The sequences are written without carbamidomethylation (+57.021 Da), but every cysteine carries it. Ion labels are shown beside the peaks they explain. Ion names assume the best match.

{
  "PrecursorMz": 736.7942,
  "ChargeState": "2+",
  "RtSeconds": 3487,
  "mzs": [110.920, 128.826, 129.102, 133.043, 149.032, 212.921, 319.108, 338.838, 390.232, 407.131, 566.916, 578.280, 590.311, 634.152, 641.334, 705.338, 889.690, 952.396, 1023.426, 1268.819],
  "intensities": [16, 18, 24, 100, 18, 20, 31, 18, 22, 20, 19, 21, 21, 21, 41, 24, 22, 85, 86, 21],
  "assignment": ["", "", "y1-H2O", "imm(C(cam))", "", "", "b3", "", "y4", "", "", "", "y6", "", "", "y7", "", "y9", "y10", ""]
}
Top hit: SACMASCDAEGSVK
Match probability: 0.90
PTMs: only the fixed ones | Mass error: -0.2 ppm | Matched intensity: 61% | Bonds covered: 6 of 13 | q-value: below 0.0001 | Protein: Pre-mRNA processing factor 4 (PRP4)-like domain-containing protein (TRIADDRAFT_21736, B3RNA4) | Measured neutral mass: 1471.574 Da | Order not shown by the fragments: S1-C3, S6-C7, A9-E10, G11-K14

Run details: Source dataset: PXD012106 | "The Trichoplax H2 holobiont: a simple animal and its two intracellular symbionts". Organism(s): Trichoplax sp. H2. Conditions of this sample: material: whole animals. Digestion enzyme: trypsin. The measurements used Q Exactive as the mass spectrometer and HCD for fragmentation.